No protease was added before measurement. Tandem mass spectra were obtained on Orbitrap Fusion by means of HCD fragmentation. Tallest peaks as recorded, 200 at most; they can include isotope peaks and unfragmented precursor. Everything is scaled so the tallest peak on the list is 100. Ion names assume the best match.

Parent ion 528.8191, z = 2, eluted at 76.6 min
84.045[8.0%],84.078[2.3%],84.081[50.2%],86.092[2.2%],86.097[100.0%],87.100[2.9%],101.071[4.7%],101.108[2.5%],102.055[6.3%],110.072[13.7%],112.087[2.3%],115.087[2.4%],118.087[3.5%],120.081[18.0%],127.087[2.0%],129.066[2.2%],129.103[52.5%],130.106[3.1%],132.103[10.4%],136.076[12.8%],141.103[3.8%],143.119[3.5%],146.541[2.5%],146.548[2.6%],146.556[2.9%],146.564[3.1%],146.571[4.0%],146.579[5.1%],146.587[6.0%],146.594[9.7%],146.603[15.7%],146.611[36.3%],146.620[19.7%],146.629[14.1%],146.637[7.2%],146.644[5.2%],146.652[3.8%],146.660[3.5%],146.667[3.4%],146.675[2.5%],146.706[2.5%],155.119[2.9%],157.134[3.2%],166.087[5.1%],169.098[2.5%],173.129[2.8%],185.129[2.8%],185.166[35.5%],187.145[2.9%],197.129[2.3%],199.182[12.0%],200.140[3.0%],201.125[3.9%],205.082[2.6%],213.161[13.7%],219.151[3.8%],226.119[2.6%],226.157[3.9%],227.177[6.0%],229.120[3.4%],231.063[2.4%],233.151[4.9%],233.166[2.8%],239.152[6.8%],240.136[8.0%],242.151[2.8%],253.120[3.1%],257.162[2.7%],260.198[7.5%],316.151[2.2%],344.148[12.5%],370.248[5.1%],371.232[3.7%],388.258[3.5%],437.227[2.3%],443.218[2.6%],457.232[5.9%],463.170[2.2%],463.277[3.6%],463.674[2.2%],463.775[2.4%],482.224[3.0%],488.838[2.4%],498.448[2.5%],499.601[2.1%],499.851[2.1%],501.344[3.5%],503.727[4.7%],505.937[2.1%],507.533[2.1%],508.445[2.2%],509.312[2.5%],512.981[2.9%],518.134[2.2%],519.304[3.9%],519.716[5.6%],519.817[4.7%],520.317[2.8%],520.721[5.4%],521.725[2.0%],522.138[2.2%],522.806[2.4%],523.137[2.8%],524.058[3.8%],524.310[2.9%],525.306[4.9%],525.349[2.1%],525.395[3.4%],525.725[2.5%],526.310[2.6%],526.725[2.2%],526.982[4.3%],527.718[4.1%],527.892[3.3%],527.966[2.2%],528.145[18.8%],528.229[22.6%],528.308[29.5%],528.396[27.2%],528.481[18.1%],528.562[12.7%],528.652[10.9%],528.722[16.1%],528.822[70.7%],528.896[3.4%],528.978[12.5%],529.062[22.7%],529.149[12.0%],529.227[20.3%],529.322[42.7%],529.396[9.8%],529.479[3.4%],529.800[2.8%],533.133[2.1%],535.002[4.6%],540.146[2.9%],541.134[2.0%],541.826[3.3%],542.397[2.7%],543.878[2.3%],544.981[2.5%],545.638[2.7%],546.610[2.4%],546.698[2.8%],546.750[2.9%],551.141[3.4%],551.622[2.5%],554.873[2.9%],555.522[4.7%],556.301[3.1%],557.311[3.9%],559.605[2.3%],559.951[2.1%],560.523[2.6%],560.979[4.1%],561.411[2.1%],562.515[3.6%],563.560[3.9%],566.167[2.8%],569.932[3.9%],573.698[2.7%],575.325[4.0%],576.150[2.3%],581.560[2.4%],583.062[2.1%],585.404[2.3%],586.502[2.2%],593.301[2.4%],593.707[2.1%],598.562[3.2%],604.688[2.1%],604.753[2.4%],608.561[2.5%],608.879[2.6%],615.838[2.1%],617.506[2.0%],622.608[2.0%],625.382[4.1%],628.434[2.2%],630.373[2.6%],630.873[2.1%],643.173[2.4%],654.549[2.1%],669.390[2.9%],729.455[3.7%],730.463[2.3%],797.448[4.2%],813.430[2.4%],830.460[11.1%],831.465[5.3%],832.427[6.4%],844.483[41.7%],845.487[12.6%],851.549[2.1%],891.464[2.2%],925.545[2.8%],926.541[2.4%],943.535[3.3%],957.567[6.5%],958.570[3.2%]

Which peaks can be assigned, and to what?
  132.103 y_1 +L
  260.198 y_2 +K
  388.258 y_3 +Q
  501.344 y_4 +I
  729.455 y_6 +DL
  844.483 y_7 +D
  957.567 y_8 +I
  213.161 b_2 +VI
  443.218 b_4 +DD
  556.301 b_5 +L
  669.390 b_6 +I
  797.448 b_7 +Q
  925.545 b_8 +K
  463.277 b_8^2+
  370.248 y_3-H2O
  371.232 y_3-NH3
  185.166 a_2
  528.308 a_5
  519.817 parent-H2O^2+
  528.822 parent^2+
  344.148 int(IDD)
  457.232 int(IDDL)
  84.045 imm Q-NH3
  84.081 imm K-NH3
  86.097 imm L/I
  101.071 imm Q
  101.108 imm K
  87.100 imm L/I M+1
  463.775 b_8^2+ M+1
  520.317 parent-H2O^2+ M+1
  730.463 y_6 M+1
  845.487 y_7 M+1
  926.541 b_8 M+1
  958.570 y_8 M+1

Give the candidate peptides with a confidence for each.
1) VIDDLIQKL (secure, 99%)

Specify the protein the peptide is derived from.
Cytoplasmic dynein 2 heavy chain 1 (DYNC2H1, Q8NCM8), residues 918 to 926.

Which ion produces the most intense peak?
m/z 86.097, ion imm L/I, the immonium ion of leucine or isoleucine.

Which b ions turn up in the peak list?
b2, b4, b5, b6, b7 and b8.

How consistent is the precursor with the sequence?
The m/z should be 528.8186 in theory, so the error is +0.9 ppm.